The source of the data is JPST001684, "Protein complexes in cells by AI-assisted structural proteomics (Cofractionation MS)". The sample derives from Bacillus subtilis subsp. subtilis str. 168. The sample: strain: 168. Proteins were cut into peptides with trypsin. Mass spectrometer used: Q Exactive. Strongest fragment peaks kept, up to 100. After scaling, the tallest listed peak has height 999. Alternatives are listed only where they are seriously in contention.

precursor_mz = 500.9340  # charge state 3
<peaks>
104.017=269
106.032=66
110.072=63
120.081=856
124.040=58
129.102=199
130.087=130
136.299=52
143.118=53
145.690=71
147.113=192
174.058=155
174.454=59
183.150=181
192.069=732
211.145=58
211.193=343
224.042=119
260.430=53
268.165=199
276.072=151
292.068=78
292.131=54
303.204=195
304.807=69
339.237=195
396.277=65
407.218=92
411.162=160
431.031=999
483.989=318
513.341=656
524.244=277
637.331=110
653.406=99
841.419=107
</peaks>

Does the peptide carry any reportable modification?
Yes, namely oxidation on M9.

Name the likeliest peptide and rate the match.
#1 SEHGLLFGM[+15.9949]PIGVK [very high]

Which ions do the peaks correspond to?
120.081 → imm. F
513.341 → y5
524.244 → b5
268.165 → int. PIG
129.102 → y1-H2O
303.204 → y3
147.113 → y1
411.162 → b4
130.087 → y1-NH3
637.331 → b6
841.419 → b8
110.072 → imm. H

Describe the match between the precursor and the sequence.
Calculated m/z: 500.9342; error: -0.3 ppm.

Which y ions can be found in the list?
y1, y3 and y5.

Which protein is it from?
Glutamyl-tRNA(Gln) amidotransferase subunit A (gatA, O06491), residues 66 to 79.

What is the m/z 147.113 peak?
The peak at m/z 147.113 is assigned to y1, which represents the last residue (K), charge 1+.